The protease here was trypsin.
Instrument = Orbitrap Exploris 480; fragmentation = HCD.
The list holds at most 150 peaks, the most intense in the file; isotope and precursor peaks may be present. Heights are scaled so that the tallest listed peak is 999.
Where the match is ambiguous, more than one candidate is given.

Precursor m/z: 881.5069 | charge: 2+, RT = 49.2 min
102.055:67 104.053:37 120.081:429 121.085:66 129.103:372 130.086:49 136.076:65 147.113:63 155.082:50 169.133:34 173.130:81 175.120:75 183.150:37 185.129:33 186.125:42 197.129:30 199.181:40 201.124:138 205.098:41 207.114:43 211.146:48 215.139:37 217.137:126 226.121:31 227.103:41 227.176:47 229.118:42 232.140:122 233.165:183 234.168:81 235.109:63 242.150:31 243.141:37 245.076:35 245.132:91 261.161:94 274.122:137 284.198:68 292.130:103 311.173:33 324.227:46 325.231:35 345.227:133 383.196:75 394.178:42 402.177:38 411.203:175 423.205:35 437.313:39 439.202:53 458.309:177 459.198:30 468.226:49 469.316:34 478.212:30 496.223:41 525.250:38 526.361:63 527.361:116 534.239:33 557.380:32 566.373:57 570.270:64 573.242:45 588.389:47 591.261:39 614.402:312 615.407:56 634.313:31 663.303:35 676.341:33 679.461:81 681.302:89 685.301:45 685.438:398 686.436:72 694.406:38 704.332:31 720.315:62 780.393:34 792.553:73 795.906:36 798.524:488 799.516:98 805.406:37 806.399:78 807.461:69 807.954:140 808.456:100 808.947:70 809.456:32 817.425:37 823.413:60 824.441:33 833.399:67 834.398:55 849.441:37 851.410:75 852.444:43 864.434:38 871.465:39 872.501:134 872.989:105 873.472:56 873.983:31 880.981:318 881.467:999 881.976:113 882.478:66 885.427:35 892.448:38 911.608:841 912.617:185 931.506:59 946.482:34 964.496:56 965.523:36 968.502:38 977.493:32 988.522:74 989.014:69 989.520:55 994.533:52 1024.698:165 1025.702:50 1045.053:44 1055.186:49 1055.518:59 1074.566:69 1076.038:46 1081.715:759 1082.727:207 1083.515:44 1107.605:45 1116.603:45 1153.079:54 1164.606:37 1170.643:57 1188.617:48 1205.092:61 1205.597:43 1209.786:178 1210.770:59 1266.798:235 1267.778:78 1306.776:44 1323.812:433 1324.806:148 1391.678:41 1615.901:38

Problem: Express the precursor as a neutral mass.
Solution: 1760.999 Da [(m/z − 1.00728) × 2].

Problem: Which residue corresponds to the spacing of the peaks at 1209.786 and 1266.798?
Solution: Measured gap 57.012 versus residue mass 57.021: a match to glycine (G).

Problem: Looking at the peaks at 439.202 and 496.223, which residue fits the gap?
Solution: With a residue mass of 57.021, glycine (G) matches the gap of 57.021.

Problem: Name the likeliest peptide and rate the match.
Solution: FSGFGGQGIILAGVILGR
Probability: 99%

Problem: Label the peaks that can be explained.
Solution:
mz,ion
175.120,y1+
232.140,y2+
345.227,y3+
458.309,y4+
557.380,y5+
614.402,y6+
685.438,y7+
798.524,y8+
911.608,y9+
1024.698,y10+
1081.715,y11+
1209.786,y12+
1266.798,y13+
1323.812,y14+
235.109,b2+
292.130,b3+
439.202,b4+
496.223,b5+
681.302,b7+
851.410,b9+
964.496,b10+
1306.776,y14-NH3+
274.122,b3-H2O+
478.212,b5-H2O+
720.315,b8-H2O+
833.399,b9-H2O+
946.482,b10-H2O+
1188.617,b13-NH3+
207.114,a2+
411.203,a4+
468.226,a5+
823.413,a9+
872.501,p-H2O++
872.989,p-NH3++
185.129,internal-LA
199.181,internal-II-CO
205.098,internal-GF
227.176,internal-II
242.150,internal-LAG
284.198,internal-GII
120.081,imm. F
121.085,imm. F 13C
615.407,y6+ 13C
686.436,y7+ 13C
834.398,b9-H2O+ 13C
912.617,y9+ 13C
1025.702,y10+ 13C
1082.727,y11+ 13C
1324.806,y14+ 13C